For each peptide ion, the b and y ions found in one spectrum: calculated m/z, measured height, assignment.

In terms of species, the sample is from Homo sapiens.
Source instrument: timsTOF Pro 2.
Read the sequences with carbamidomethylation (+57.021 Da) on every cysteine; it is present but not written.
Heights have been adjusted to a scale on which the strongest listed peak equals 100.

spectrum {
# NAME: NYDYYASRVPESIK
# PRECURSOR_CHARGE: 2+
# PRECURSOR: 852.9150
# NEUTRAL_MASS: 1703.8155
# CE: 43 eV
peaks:
278.114	72% "b2"
347.229	100% "y3"
393.140	49% "b3"
476.271	51% "y4"
556.204	41% "b4"
573.324	49% "y5"
719.267	21% "b5"
915.526	34% "y8"
986.563	9% "y9"
1033.437	10% "b8"
1132.506	19% "b9"
1149.626	42% "y10"
1427.717	26% "y12"
1445.633	42% "b12"
1558.717	44% "b13"
1590.780	9% "y13"
}

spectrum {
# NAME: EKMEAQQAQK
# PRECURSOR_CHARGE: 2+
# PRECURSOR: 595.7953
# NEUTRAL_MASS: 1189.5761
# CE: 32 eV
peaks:
258.145	25% "b2"
346.208	33% "y3"
389.185	53% "b3"
474.267	24% "y4"
518.228	33% "b4"
602.326	70% "y5"
673.363	100% "y6"
802.405	32% "y7"
845.382	18% "b7"
916.419	22% "b8"
933.446	23% "y8"
1044.478	13% "b9"
}

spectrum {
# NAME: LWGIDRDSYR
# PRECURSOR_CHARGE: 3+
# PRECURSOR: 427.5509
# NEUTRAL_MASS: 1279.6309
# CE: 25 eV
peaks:
348.675	44% "y5 2+"
425.214	34% "y3"
462.730	20% "y7 2+"
491.241	100% "y8 2+"
540.241	38% "y4"
584.281	83% "y9 2+"
}